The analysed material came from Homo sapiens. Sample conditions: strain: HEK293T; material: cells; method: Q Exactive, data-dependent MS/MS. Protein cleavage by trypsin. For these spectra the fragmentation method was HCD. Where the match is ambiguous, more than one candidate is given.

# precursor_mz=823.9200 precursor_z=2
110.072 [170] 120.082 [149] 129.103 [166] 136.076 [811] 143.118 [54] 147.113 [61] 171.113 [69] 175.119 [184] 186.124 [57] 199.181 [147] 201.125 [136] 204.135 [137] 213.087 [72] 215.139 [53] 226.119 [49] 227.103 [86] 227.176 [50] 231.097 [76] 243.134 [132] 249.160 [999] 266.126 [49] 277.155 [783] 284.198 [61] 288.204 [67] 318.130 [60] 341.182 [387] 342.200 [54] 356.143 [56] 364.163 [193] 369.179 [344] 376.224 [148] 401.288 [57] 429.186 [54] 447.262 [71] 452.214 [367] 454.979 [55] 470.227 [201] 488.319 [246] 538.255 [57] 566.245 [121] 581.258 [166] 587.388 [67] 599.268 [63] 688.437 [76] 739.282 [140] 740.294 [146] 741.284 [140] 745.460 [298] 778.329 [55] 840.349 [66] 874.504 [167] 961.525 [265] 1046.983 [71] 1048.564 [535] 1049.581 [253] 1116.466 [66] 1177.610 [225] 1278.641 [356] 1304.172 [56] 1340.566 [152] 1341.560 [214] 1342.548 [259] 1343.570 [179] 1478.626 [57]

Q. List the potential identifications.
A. (pyro)-QSAVTESSEGTVSLLR
Probability correct: 99%

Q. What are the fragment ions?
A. 175.119 (y1) | 288.204 (y2) | 401.288 (y3) | 488.319 (y4) | 587.388 (y5) | 688.437 (y6) | 745.460 (y7) | 874.504 (y8) | 961.525 (y9) | 1048.564 (y10) | 1177.610 (y11) | 369.179 (b4) | 470.227 (b5) | 599.268 (b6) | 452.214 (b5-H2O) | 581.258 (b6-H2O) | 341.182 (a4) | 318.130 (int(TES))

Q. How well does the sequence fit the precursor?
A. Since the calculated m/z is 823.9152, the error works out to +5.8 ppm.

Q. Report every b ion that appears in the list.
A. b4, b5 and b6.